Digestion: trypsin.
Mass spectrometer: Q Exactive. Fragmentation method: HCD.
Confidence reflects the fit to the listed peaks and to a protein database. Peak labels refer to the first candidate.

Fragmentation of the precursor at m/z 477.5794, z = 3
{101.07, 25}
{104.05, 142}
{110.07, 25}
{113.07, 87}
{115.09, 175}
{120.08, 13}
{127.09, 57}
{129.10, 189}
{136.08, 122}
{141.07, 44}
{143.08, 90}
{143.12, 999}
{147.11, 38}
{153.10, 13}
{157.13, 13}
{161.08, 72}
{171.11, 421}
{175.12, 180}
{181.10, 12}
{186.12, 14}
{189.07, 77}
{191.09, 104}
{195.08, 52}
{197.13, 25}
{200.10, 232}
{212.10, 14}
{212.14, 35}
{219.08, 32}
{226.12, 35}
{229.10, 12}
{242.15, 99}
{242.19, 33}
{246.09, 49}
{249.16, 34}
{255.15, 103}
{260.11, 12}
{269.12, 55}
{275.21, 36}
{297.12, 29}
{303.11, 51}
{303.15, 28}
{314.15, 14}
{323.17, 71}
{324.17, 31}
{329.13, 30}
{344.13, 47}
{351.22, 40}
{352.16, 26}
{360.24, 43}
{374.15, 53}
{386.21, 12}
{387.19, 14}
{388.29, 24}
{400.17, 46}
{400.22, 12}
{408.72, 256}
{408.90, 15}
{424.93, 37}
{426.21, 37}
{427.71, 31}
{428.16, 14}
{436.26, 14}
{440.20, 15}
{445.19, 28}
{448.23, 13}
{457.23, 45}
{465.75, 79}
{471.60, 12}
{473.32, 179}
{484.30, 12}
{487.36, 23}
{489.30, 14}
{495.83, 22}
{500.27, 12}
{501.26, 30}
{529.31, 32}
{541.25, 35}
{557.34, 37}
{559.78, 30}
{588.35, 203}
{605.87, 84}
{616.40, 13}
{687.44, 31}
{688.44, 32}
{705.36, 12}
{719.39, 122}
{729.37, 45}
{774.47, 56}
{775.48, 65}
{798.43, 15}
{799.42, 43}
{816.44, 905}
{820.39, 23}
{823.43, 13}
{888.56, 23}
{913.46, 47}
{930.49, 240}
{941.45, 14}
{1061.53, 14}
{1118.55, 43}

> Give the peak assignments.
y1 (175.12), y2 (360.24), y3 (473.32), y4 (588.35), y5 (719.39), y6 (816.44), y6++ (408.72), y7 (930.49), y7++ (465.75), y8 (1061.53), y9 (1118.55), y9++ (559.78), b2 (171.11), b3 (242.15), b6 (501.26), y6-H2O (798.43), y7-NH3 (913.46), y7-NH3++ (457.23), b2-H2O (153.10), a2 (143.12), int AA-CO (115.09), int AA (143.08), int GM-CO (161.08), int GM (189.07), int AAG (200.10), int NP (212.10), int PM (229.10), int MN (246.09), int AGM (260.11), int GMN (303.11), int PMD (344.13), int AGMN (374.15), int GMNP (400.17), imm M (104.05)

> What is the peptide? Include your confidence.
#1 AVAAGMNPMDLK[+57.0215]R (0.90)

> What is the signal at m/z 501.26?
m/z 501.26 corresponds to b6, i.e. the first 6 residues (AVAAGM), charge 1+.

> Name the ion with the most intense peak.
The signal at m/z 143.12 is annotated a2: the first 2 residues (AV), charge 1+, minus CO.

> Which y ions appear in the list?
y1, y2, y3, y4, y5, y6, y7, y8 and y9.